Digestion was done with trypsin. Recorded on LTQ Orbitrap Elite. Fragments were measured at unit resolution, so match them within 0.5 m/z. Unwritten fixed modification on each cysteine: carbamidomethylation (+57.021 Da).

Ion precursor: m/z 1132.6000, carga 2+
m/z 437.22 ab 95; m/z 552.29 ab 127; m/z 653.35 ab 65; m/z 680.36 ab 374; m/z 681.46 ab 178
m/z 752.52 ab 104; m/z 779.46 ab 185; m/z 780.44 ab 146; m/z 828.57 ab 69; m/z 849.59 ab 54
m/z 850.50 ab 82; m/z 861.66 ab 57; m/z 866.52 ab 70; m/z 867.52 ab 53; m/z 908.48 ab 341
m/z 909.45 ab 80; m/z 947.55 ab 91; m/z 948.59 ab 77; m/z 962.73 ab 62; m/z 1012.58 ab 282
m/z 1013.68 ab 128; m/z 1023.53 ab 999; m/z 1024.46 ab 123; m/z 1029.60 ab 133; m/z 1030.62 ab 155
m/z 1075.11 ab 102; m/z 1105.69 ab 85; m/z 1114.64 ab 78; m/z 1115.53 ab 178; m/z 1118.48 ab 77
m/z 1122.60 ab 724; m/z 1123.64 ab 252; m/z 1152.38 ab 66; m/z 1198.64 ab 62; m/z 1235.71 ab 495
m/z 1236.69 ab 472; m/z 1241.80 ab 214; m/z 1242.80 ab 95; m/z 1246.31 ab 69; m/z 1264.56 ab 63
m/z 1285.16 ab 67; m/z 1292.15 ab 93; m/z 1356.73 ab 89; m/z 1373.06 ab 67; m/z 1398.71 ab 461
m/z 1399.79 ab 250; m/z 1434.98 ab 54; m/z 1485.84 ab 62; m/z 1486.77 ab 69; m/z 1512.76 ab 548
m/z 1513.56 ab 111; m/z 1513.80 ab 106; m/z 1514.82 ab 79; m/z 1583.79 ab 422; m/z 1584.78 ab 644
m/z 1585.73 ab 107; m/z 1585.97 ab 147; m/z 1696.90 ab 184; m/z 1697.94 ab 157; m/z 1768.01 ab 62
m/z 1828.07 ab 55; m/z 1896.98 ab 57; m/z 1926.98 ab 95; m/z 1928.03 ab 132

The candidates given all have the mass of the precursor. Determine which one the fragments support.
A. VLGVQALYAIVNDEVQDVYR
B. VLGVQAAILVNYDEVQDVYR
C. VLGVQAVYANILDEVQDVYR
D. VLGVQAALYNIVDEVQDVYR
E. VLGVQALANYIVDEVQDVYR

E, namely VLGVQALANYIVDEVQDVYR. b and y ion matches: 18 for A, 18 for B, 16 for C, 20 for D and 23 for E.

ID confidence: confident
Peak annotations: [(437.22, "y3"), (552.29, "y4"), (680.36, "y5"), (779.46, "y6"), (908.48, "y7"), (1023.53, "y8"), (1122.60, "y9"), (1235.71, "y10"), (1398.71, "y11"), (1512.76, "y12"), (1583.79, "y13"), (1696.90, "y14"), (1768.01, "y15"), (681.46, "b7"), (752.52, "b8"), (866.52, "b9"), (1029.60, "b10"), (1241.80, "b12"), (1356.73, "b13"), (1485.84, "b14"), (1584.78, "b15"), (1828.07, "b17"), (1926.98, "b18"), (849.59, "b9-NH3"), (1012.58, "b10-NH3"), (653.35, "a7"), (1114.64, "a11"), (909.45, "y7 iso1"), (1013.68, "b10-NH3 iso1"), (1024.46, "y8 iso1"), (1236.69, "y10 iso1"), (1242.80, "b12 iso1"), (1399.79, "y11 iso1"), (1486.77, "b14 iso1"), (1513.56, "y12 iso1"), (1585.73, "b15 iso1"), (1697.94, "y14 iso1"), (1928.03, "b18 iso1")]